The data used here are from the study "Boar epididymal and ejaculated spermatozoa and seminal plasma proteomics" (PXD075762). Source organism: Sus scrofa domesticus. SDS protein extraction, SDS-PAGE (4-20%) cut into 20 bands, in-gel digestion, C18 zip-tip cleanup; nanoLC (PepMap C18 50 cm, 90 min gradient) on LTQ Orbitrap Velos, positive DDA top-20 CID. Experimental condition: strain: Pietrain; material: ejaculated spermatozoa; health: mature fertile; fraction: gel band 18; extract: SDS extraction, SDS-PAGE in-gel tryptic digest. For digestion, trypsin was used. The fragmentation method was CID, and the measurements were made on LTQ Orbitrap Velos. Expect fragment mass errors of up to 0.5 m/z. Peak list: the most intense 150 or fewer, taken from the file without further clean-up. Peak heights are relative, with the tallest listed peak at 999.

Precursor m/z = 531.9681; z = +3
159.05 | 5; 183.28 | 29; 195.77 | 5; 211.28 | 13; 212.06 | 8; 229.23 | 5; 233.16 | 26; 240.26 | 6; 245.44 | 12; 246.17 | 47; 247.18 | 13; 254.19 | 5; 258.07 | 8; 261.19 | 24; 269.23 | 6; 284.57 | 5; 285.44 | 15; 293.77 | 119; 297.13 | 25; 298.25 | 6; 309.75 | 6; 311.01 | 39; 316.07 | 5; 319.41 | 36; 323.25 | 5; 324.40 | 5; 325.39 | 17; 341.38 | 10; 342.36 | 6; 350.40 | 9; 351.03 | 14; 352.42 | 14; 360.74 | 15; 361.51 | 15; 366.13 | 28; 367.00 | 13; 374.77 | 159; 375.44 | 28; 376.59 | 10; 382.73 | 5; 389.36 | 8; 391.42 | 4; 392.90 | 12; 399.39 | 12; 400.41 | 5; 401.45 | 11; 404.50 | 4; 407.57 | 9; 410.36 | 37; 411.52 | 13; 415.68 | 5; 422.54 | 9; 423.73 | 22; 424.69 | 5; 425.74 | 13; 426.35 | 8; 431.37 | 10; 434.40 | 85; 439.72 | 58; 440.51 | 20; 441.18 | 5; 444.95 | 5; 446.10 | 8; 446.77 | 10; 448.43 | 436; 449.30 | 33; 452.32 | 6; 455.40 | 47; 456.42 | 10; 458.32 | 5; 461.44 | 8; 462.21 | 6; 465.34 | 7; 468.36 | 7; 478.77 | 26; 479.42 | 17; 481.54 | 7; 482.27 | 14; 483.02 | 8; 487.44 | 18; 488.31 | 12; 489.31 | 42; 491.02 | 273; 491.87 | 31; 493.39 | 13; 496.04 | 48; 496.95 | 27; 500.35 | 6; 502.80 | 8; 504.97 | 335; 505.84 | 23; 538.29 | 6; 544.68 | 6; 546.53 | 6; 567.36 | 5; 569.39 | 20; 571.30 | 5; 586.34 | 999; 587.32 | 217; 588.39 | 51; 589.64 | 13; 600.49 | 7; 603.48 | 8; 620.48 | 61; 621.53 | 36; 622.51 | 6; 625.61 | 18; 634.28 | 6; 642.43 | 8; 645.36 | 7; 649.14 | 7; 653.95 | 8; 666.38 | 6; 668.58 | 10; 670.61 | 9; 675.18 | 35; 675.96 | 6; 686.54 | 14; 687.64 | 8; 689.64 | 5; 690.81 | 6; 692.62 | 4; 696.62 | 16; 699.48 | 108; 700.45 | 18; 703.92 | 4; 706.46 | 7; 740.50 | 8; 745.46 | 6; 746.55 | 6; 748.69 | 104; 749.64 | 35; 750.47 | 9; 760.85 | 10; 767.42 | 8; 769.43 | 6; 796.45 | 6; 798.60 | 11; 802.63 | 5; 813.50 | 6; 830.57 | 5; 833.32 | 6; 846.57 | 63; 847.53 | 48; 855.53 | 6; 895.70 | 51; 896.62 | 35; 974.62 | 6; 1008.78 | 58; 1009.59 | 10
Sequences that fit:
- PGRVPLQFLPNEAR | 99%
PTMs: none; Chemical formula: C72H116N22O19; Monoisotopic mass: 1592.8787 Da; Precursor error: +2.4 ppm; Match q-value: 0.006; Source protein: NADH dehydrogenase [ubiquinone] 1 subunit C2 (NDUFC2, A0A4X1UCN9); Location: 8-21; Species: Sus scrofa; Precursor neutral mass: 1592.882 Da
Ions assigned:
m/z 246.17: y_2
m/z 586.34: y_5
m/z 293.77: y_5(2+)
m/z 699.48: y_6
m/z 846.57: y_7
m/z 423.73: y_7(2+)
m/z 410.36: b_4
m/z 620.48: b_6
m/z 748.69: b_7
m/z 374.77: b_7(2+)
m/z 895.70: b_8
m/z 448.43: b_8(2+)
m/z 1008.78: b_9
m/z 504.97: b_9(2+)
m/z 675.18: b_12(2+)
m/z 569.39: y_5-NH3
m/z 411.52: b_4 isotope
m/z 587.32: y_5 isotope
m/z 700.45: y_6 isotope
m/z 749.64: b_7 isotope
m/z 896.62: b_8 isotope
m/z 1009.59: b_9 isotope